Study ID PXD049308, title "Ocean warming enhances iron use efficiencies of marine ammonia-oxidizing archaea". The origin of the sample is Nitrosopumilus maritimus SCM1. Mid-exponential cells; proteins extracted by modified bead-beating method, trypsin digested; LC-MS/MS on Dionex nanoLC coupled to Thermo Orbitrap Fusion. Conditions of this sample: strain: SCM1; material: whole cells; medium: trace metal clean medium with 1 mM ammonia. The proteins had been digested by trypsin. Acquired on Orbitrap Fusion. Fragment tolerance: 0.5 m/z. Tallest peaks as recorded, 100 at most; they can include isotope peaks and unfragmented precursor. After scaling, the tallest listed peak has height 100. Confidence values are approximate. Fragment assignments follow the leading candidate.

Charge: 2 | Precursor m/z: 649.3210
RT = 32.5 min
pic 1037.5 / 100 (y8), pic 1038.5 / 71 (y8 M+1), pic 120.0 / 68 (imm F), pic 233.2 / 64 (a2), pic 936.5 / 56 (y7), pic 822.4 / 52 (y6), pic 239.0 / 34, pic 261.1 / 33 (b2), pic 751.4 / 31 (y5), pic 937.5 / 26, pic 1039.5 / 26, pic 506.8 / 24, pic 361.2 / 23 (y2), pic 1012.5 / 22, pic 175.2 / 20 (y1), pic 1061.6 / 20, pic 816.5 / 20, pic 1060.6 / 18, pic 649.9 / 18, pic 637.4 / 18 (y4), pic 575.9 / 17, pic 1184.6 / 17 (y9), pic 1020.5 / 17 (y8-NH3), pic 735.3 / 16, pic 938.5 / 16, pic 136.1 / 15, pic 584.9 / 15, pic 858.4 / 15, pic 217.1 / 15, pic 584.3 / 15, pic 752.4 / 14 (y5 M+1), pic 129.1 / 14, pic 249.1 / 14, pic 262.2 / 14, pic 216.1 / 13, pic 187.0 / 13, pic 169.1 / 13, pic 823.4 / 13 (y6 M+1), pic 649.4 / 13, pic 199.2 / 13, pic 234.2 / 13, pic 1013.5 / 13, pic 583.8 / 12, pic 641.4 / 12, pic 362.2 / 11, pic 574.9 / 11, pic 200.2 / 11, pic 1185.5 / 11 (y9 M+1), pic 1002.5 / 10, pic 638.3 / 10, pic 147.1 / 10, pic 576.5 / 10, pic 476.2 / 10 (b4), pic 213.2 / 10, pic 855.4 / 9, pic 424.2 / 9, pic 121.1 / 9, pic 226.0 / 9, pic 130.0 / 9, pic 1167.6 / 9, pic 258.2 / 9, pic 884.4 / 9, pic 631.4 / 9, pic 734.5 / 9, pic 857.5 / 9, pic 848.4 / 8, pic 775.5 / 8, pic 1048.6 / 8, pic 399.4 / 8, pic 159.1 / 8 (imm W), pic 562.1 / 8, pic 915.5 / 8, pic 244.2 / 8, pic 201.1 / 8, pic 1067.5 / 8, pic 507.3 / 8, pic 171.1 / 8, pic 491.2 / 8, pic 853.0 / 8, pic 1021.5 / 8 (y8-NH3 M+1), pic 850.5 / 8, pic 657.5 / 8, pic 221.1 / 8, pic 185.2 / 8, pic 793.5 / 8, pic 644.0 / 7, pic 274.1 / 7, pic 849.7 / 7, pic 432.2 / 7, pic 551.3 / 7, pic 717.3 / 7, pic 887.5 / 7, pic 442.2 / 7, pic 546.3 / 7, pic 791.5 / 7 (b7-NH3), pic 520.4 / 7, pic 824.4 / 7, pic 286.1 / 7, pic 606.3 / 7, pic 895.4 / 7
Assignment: IFTNANFEWR - confident, 99%
Modifications: none | Chemical formula: C61H84N16O16 | Precursor error: +1.8 ppm | Explained intensity: 41% | Backbone bonds with an ion: 8 of 9 | Protein match: 3-isopropylmalate dehydratase (Nmar_0422, A9A5B9) | Location: 397-406 | Neutral mass: 1296.627 Da